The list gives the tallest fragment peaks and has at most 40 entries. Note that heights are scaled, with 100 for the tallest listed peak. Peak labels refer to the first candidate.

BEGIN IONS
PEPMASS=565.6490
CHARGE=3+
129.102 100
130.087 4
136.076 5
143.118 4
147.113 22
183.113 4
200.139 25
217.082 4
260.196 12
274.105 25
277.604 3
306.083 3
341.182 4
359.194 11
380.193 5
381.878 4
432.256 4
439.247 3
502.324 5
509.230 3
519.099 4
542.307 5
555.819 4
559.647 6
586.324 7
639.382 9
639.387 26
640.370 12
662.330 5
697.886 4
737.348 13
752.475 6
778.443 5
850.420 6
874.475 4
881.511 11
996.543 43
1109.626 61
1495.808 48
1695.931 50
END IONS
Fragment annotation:
  147.11 y1 +K
  260.20 y2 +L
  502.32 y4 +EI
  639.38 y5 +H
  752.48 y6 +L
  881.51 y7 +E
  996.54 y8 +D
  1109.63 y9 +L
  640.37 y11^2 +GI
  697.89 y12^2 +D
  1495.81 y13 +T
  200.14 b2 +AK
  586.32 b6
  129.10 y1-H2O
  130.09 y1-NH3
  432.26 y7-H2O^2
  183.11 b2-NH3
  559.65 p-H2O^3
  217.08 internal-TD
  274.11 internal-TDG
  380.19 internal-ELH
Possible sequences:
1. AKTDGILDELHEILK, firm, 99%
Formula: C75H127N19O25
Monoisotopic mass: 1693.9251 Da
Share of listed intensity explained: 72%
Bond coverage: 11 of 14
Measured neutral mass: 1693.925 Da

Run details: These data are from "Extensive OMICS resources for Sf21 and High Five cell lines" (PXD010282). The study's record names Spodoptera frugiperda and Trichoplusia ni. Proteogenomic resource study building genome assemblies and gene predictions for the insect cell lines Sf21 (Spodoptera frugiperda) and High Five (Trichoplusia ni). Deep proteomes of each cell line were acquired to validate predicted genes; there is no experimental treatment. Experimental condition: strain: High Five; material: cells; extract: tryptic peptides, high pH reversed-phase prefractionated; method: MaxQuant Andromeda peak list, HCD FTMS. Digestion: trypsin. The software merged each recognised isotope cluster into one peak at charge 1.